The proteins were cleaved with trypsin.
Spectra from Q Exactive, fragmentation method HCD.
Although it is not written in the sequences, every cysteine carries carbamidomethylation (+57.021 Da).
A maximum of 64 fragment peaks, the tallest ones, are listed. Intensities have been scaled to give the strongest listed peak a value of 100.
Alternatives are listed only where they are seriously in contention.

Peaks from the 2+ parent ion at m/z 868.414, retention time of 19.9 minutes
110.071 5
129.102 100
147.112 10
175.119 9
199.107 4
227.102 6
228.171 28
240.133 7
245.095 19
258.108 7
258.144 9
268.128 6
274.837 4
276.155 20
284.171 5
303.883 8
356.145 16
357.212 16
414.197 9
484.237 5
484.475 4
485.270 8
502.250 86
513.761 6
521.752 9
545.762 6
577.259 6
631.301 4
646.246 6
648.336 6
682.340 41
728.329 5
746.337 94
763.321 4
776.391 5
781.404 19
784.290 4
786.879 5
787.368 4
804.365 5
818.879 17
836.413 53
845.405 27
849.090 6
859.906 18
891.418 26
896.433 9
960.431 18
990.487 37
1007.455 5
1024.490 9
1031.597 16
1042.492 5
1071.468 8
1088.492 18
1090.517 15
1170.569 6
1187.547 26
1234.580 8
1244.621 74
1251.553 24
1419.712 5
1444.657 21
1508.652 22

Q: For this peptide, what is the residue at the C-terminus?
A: K = lysine.

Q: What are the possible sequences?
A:
- VKEQYQDVPM[+15.9949]PEEK, probability 0.99

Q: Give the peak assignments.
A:
129.102 → y1-18
147.112 → y1
199.107 → int(PE-28)
227.102 → int(PE)
228.171 → b2
245.095 → int(PM[+15.9949])
258.108 → int(EQ)
258.144 → y2-18
276.155 → y2
356.145 → int(PEE)
357.212 → b3
414.197 → y7-18(2+)
484.237 → y4-18
485.270 → b4
502.250 → y4
631.301 → b5-17
648.336 → b5
682.340 → y6-64
728.329 → y6-18
746.337 → y6
776.391 → b6
781.404 → y7-64
786.879 → y13-64(2+)
818.879 → y13(2+)
836.413 → prec-64(2+)
845.405 → y7
859.906 → prec-17(2+)
891.418 → b7
896.433 → y8-64
960.431 → y8
990.487 → b8
1024.490 → y9-64
1071.468 → y9-17
1088.492 → y9
1170.569 → b10-64
1187.547 → y10-64
1234.580 → b10
1251.553 → y10
1444.657 → y12-64
1508.652 → y12

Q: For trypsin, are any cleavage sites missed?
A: Yes; the enzyme missed 1, after K2.

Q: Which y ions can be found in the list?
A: y1, y2, y4, y6, y7, y8, y9, y10, y12 and y13.

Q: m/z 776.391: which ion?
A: Identity of m/z 776.391: b6 - the first 6 residues (VKEQYQ), charge 1+.

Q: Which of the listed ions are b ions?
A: b2, b3, b4, b5, b6, b7, b8 and b10.